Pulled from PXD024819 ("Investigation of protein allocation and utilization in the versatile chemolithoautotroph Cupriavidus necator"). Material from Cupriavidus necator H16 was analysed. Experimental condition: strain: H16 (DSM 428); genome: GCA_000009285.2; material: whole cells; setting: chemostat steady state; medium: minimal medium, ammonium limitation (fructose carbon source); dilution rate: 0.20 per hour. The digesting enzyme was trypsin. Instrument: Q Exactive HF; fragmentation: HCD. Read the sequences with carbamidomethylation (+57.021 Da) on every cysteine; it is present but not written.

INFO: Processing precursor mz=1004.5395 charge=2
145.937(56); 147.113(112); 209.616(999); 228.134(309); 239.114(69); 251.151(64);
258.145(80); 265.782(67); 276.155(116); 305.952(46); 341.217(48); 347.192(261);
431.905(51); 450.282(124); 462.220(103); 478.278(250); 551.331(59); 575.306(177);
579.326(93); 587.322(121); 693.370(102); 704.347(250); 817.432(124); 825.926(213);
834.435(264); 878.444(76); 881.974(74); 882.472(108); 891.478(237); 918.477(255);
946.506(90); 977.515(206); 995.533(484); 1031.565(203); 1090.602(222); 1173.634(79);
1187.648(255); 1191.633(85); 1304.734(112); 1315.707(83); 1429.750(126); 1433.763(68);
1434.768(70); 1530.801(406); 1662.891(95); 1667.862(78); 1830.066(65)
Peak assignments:
- y1, 147.11
- y2, 276.16
- y3, 347.19
- y4, 462.22
- y5, 575.31
- y6, 704.35
- y7, 817.43
- y8, 918.48
- y9, 1031.57
- y11, 1187.65
- y12, 1315.71
- y13, 1429.75
- y14, 1530.80
- y15, 1667.86
- y15++, 834.44
- b2, 228.13
- b3, 341.22
- b4, 478.28
- b5, 579.33
- b6, 693.37
- b8, 878.44
- b9, 977.52
- b10, 1090.60
- b12, 1304.73
- b13, 1433.76
- y2-H2O, 258.15
- y15-NH3++, 825.93
- y16-H2O++, 881.97
- y16-NH3++, 882.47
- b11-H2O, 1173.63
- b11-H2O++, 587.32
- a4, 450.28
- a5, 551.33
- parent-H2O++, 995.53
- internal HT, 239.11
- internal LH, 251.15
- b13 13C, 1434.77
First choice: VQLHTNQGVITIELDAEK
Est. probability: 99%
Other contenders: none close
Modified residues: none | Molecular formula: C87H146N24O30 | Calculated mass: 2007.0637 Da | Explained intensity: 77% | Bonds covered: 16 of 17 | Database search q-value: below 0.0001 | Species: Cupriavidus necator | Observed mass: 2007.064 Da